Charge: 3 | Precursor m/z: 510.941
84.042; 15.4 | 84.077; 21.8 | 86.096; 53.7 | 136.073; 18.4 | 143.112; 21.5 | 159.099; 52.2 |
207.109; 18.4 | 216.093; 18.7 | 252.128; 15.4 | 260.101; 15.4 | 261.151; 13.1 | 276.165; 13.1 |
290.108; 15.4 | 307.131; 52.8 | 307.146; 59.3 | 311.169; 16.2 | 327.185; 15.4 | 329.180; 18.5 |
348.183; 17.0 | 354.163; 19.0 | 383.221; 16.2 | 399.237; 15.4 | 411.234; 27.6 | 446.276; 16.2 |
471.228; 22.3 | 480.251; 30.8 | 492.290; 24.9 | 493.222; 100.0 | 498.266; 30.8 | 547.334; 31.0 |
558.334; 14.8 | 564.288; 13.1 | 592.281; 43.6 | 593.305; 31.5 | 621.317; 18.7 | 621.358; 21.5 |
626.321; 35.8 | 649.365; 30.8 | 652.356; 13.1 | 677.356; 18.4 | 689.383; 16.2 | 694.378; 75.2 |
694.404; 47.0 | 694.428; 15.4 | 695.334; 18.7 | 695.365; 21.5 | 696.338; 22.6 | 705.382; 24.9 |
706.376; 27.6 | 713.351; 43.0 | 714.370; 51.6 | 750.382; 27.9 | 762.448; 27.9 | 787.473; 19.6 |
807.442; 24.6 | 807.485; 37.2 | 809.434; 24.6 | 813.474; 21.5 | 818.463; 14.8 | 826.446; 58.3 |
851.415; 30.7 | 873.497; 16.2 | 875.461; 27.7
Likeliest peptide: KPNASQSLLVWC(cam)K
Confidence in the match: 99%
Elemental formula: C68H111N19O19S
Explained intensity: 36%
From protein: EH domain-binding protein 1 (EHBP1, Q8NDI1)
Residues: 442-454
Organism: Homo sapiens
Precursor neutral mass: 1529.801 Da
Assignments: y2 = 307.15 | y3 = 493.22 | y4 = 592.28 | y5 = 705.38 | y6 = 818.46 | b4 = 411.23 | b5 = 498.27 | b6 = 626.32 | b7 = 713.35 | b8 = 826.45 | b5-H2O = 480.25 | b7-H2O = 695.33 | b7-NH3 = 696.34 | b7-H2O²⁺ = 348.18 | internal-QSL-H2O = 311.17 | internal-QSL = 329.18 | internal-LVW = 399.24 | imm L/I = 86.10

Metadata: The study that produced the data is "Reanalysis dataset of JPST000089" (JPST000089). This one is from Homo sapiens. Sample conditions: strain: TIG-120; material: dermal fibroblast cells. Digest: trypsin. Instrument = TripleTOF 5600.